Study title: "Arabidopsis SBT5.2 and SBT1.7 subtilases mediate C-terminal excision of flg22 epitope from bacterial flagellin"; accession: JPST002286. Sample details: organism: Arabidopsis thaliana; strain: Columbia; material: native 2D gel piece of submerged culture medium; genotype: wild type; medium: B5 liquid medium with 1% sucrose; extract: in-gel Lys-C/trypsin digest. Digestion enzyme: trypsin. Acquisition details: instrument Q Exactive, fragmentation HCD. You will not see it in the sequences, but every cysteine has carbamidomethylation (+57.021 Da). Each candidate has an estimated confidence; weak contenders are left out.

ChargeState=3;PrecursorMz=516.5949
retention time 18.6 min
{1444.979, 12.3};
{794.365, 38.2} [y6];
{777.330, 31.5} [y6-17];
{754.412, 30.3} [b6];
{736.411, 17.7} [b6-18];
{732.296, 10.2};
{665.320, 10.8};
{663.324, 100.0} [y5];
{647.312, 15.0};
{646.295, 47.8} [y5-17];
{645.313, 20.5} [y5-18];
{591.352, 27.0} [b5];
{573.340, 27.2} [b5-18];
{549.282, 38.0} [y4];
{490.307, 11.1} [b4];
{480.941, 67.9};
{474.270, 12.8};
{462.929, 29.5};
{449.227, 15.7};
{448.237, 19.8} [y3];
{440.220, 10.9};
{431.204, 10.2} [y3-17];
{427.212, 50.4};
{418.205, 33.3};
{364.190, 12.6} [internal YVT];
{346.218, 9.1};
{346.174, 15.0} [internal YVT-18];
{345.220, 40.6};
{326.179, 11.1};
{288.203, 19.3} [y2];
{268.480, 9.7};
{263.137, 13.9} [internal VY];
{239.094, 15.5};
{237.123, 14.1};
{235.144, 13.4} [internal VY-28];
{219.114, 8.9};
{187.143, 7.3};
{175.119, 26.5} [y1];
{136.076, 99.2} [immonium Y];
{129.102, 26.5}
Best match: KVYVTYMNTCIR - confident
PTMs: only the fixed ones
Elemental formula: C68H110N18O19S2
Precursor mass error: -0.5 ppm
Bond coverage: 8 of 11
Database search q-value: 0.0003
Observed mass: 1546.763 Da